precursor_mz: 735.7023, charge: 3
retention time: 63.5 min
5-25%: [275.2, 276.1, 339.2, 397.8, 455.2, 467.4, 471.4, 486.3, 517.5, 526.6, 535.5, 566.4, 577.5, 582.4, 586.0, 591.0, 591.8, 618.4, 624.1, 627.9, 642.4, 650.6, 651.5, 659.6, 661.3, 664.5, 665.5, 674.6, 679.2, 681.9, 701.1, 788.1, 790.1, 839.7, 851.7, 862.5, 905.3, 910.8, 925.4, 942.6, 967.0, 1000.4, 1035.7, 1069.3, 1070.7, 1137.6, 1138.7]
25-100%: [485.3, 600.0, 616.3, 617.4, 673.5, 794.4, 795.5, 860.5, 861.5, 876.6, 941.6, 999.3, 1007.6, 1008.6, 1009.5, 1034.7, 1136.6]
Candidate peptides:
  HADNKIDFQEFMIMPIGAK (confident)
Chemical formula: C99H153N25O28S2
Calculated mass: 2204.0758 Da
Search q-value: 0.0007
Precursor neutral mass: 2204.085 Da
Peak annotations:
275.2 → y3
397.8 → b7^2+
471.4 → b8^2+
485.3 → y5
486.3 → y5 13C
535.5 → b9^2+
566.4 → b5
600.0 → b10^2+
616.3 → y6
617.4 → y6 13C
661.3 → b6-H2O
673.5 → b11^2+
794.4 → b7
795.5 → b13^2+
860.5 → y8
861.5 → y8 13C
941.6 → y16^2+
999.3 → y17^2+
1007.6 → y9
1008.6 → y9 13C
1034.7 → y18^2+
1136.6 → y10
1137.6 → y10 13C

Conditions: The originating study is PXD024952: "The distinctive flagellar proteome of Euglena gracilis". The sample originates from Euglena gracilis. Proteomic study of the flagella and pellicle of the photosynthetic protist Euglena gracilis. Isolated flagellar and pellicle fractions were each compared with whole cell lysate, three replicates each, to find proteins enriched in each fraction. Conditions of this sample: strain: Z1; medium: Hutner's medium; material: flagellar fraction. The digest was prepared with trypsin. Spectra from LTQ Orbitrap Velos, fragmentation method CID. The fragment scans are low resolution (about ±0.5 m/z).